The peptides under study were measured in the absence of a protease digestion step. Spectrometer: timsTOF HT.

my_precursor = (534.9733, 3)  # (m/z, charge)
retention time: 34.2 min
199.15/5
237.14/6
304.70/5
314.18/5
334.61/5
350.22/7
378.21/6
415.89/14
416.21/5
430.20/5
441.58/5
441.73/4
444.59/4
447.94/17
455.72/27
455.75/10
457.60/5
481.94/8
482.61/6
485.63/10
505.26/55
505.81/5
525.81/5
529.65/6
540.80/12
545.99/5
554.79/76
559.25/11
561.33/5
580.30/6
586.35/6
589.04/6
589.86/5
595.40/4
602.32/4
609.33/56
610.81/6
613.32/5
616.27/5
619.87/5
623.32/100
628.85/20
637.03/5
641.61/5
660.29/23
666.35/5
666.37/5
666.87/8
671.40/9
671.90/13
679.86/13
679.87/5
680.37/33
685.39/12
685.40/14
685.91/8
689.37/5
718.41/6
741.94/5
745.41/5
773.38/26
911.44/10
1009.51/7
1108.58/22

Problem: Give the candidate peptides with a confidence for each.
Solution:
1) RSADETIHVVHLIL [99%]

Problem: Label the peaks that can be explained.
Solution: b4 = 430.20; b5 = 559.25; b6 = 660.29; b7 = 773.38; b8 2+ = 455.72; b9 = 1009.51; b9 2+ = 505.26; b10 = 1108.58; b10 2+ = 554.79; b11 2+ = 623.32; b12 2+ = 679.86; internal HV = 237.14

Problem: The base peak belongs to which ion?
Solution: m/z 623.32 is due to b11 2+, that is, the first 11 residues (RSADETIHVVH), charge 2+.